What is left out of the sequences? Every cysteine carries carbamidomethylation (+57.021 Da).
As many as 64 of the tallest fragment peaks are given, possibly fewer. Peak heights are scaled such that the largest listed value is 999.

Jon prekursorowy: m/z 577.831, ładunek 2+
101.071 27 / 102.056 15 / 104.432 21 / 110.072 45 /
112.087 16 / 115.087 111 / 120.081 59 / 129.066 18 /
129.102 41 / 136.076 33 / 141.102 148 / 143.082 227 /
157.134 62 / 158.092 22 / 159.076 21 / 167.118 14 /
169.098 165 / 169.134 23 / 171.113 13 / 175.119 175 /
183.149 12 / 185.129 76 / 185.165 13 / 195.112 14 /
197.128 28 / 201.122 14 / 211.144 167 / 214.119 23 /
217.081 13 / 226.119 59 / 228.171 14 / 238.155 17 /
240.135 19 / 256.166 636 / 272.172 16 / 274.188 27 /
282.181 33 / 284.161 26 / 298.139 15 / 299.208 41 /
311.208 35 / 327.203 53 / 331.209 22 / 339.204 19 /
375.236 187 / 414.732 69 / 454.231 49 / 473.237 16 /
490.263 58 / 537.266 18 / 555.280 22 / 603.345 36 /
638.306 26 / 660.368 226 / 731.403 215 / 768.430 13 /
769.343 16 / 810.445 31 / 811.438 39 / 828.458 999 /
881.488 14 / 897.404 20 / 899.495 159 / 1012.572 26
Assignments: y1+ (175.12), y2+ (274.19), y3+ (375.24), y4+ (490.26), y5+ (603.35), y6+ (660.37), y7+ (731.40), y8+ (828.46), y8++ (414.73), y9+ (899.50), y10+ (1012.57), b2+ (143.08), b3+ (256.17), b4+ (327.20), y1-NH3+ (158.09), y4-NH3+ (473.24), y8-H2O+ (810.45), y8-NH3+ (811.44), b3-H2O+ (238.16), a2+ (115.09), a3+ (228.17), a4+ (299.21), internal AG-CO (101.07), internal AG (129.07), internal AP-CO (141.10), internal AL-CO (157.13), internal AP (169.10), internal GL (171.11), internal AL (185.13), internal TV (201.12), internal DT (217.08), internal PAG (226.12), internal APA (240.14), internal LAP (282.18), internal PAGL (339.20), internal PAGLD (454.23), internal PAGLDT (555.28), R-NH3 immonium (112.09)
Candidate peptides: {"AALAPAGLDTVR": "confident, 99%"}
Modified residues: none
Explained intensity: 85%
Bond coverage: 10 of 11
Observed mass: 1153.647 Da
Order not shown by the fragments: none

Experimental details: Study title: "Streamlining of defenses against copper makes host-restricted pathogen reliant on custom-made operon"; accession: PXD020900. organism=Bordetella bronchiseptica. Cleaved with trypsin. MS instrument: Q Exactive.